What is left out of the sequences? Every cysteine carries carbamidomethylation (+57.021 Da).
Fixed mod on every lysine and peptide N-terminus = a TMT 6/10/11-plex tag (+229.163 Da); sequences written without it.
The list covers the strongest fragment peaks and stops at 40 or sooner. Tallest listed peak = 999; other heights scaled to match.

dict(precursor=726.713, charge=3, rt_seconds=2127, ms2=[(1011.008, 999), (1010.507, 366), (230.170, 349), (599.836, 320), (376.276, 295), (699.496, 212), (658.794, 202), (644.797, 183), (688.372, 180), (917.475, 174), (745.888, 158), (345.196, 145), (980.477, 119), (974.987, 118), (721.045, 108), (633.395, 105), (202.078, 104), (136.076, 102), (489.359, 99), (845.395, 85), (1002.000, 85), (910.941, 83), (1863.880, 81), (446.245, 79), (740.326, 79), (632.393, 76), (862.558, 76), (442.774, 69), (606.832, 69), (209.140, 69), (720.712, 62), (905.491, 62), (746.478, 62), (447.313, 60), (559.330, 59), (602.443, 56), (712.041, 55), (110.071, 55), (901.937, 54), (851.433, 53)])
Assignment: DTIEYEGQEYPLIK, carrying a sodium ion in place of a proton (+21.982 Da) at an undetermined site 90%
Ion assignments:
ion	m/z
imm Y	136.076
cleaved tag	230.170
b1	345.196
y1	376.276
b2	446.245
y2	489.359
b3	559.330
y8^2+	599.836
y3	602.443
b4	688.372
y4	699.496
precursor-H2O^3+	720.712
precursor-NH3^3+	721.045
y10^2+	745.888
b5	851.433
y5	862.558
y13^2+	917.475
b6	980.477

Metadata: Sample source (organism): Chryseobacterium sp. P567. Sample details: strain: WX1; material: cells; time: 24 h; medium: doxycycline degradation medium. The protein sample was treated with trypsin for digestion. For these measurements the instrument was Orbitrap Exploris 480 and fragmentation was done by HCD.